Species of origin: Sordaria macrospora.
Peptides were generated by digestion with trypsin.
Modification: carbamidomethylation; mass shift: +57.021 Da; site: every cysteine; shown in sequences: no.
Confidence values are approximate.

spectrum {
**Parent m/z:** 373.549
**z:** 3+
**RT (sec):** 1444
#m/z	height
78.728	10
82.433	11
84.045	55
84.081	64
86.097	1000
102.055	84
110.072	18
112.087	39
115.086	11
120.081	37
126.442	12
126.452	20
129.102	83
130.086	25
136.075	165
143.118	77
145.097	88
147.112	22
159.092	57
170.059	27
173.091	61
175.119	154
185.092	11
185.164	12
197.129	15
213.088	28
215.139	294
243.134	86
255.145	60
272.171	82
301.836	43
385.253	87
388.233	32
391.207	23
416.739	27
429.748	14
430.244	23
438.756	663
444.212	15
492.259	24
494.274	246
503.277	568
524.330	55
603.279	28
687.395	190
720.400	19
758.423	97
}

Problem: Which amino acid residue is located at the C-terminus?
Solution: Arginine (R)

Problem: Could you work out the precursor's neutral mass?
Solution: The expression (m/z − 1.00728) × 3 evaluates to 1117.625 Da.

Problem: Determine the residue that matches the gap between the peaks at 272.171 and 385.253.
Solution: The distance between the peaks is 113.082, which fits the residue mass of leucine or isoleucine (L/I), 113.084.

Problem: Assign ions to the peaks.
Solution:
y1	175.119
y2	272.171
y3	385.253
y6 2+	388.233
y7 2+	438.756
y8 2+	503.277
b2	243.134
y2-NH3	255.145
y4-NH3	524.330
y5-NH3	687.395
y6-NH3	758.423
y7-H2O 2+	429.748
y7-NH3 2+	430.244
y8-H2O 2+	494.274
a2	215.139
int. TA-CO	145.097
int. TA	173.091
int. AYR	391.207
int. TAYR	492.259
immonium E-H2O	84.045
immonium L/I	86.097
immonium E	102.055
immonium R-NH3	112.087
immonium Y	136.075

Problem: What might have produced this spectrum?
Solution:
#1 LETAYRIPR	near certain, 99%